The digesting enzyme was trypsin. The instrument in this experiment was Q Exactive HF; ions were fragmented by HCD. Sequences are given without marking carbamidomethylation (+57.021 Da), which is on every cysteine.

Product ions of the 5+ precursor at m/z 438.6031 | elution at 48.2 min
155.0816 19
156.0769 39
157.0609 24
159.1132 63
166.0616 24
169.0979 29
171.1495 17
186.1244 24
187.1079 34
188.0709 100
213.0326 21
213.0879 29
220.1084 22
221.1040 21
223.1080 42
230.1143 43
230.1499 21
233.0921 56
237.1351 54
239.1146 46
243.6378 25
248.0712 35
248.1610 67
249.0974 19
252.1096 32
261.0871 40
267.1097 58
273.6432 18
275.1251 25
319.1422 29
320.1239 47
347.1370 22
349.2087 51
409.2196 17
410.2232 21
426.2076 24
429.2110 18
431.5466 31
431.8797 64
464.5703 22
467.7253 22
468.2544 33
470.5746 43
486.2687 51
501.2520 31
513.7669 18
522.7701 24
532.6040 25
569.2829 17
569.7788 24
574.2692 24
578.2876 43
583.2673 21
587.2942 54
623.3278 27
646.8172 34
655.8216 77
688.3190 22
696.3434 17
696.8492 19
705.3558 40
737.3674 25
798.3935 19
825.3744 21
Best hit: NS[Dehydrated]YSCSVVHEGLHNHHTTK
Estimated probability: 0.60
Other contenders: NSYS[Dehydrated]CSVVHEGLHNHHTTK (prob. 0.15); NSYSCS[Dehydrated]VVHEGLHNHHTTK (prob. 0.10); something else (prob. 0.15)
The fragments leave the site open.
Measured neutral mass: 2187.979 Da
Marked peaks for the leading candidate:
655.8216	y11²⁺
248.1610	y2
587.2942	y10²⁺
349.2087	y3
486.2687	y4
320.1239	int(S[Dehydrated]YS)
578.2876	y10-H2O²⁺
470.5746	y12³⁺
705.3558	y12²⁺
156.0769	a2
646.8172	y11-H2O²⁺
468.2544	y4-H2O
319.1422	a3
623.3278	y5
737.3674	y6
532.6040	y14³⁺
243.6378	y4²⁺
166.0616	b2-H2O
522.7701	y9²⁺
347.1370	b3
230.1499	y2-H2O
696.8492	y12-NH3²⁺
513.7669	y9-H2O²⁺
429.2110	y7-NH3²⁺
696.3434	y12-H2O²⁺